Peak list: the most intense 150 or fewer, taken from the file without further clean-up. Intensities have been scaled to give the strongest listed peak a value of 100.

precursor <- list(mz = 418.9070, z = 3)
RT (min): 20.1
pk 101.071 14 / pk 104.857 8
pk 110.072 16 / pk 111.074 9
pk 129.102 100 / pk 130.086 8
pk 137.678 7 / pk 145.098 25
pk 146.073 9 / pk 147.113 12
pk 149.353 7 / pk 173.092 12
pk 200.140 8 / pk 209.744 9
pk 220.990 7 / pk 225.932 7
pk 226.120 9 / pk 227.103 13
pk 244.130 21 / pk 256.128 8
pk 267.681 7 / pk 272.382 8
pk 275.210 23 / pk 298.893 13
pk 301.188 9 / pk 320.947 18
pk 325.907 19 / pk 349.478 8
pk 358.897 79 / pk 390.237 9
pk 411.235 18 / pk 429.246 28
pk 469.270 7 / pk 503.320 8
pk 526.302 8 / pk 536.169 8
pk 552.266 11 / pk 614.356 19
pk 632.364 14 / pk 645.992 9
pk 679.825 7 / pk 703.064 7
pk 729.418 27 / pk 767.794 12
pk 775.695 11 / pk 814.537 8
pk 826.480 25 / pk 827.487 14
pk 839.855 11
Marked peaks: 129.102 is y1-H2O; 429.246 is b4; 729.418 is y6; 826.480 is y7; 145.098 is a2; 275.210 is y2; 614.356 is y5-H2O; 411.235 is b4-H2O; 827.487 is y7 M+1; 632.364 is y5; 101.071 is imm Q; 173.092 is b2; 147.113 is y1; 552.266 is internal PPEID; 301.188 is b3; 390.237 is y3; 503.320 is y4; 130.086 is y1-NH3; 526.302 is b5
Putative peptide: TAKQPPEIDKK (99%)
PTMs: none; Calculated monoisotopic mass: 1253.6980 Da; Error: +1.0 ppm; Intensity explained: 51%; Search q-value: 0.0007; Organism: Homo sapiens; Order not shown by the fragments: T1-A2

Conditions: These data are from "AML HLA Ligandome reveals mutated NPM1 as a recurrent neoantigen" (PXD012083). Origin (species): Homo sapiens. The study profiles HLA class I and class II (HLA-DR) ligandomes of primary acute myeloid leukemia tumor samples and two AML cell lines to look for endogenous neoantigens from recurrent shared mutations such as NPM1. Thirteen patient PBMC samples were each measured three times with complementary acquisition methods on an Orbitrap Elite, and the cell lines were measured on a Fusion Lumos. Keep in mind that nobody digested this sample with a protease before measuring it. The experiment used HCD for fragmentation.